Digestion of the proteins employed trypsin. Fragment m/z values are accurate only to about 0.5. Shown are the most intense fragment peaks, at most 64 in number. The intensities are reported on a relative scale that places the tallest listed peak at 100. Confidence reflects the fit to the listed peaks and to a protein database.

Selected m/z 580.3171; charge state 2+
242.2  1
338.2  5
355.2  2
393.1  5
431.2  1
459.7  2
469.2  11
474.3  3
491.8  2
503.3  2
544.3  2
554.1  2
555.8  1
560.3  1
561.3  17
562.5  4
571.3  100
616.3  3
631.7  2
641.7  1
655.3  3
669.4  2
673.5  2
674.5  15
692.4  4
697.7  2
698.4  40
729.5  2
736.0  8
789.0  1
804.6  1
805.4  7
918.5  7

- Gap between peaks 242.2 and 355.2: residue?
  The gap equals 113.0 and corresponds to leucine or isoleucine (L/I), which has a residue mass of 113.1.

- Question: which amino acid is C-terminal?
  K, lysine.

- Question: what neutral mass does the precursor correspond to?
  Neutral mass: 1158.620 Da; formula: (m/z − 1.00728) × 2.

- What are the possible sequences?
  QLLMISGFDK(+8.01) - 99%

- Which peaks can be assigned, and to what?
  242.2 (b2); 355.2 (b3); 459.7 (y8^2); 469.2 (b4-17); 474.3 (y4); 544.3 (y5-17); 561.3 (y5); 562.5 (y5 iso1); 571.3 (precursor-18^2); 669.4 (b6-17); 674.5 (y6); 805.4 (y7); 918.5 (y8)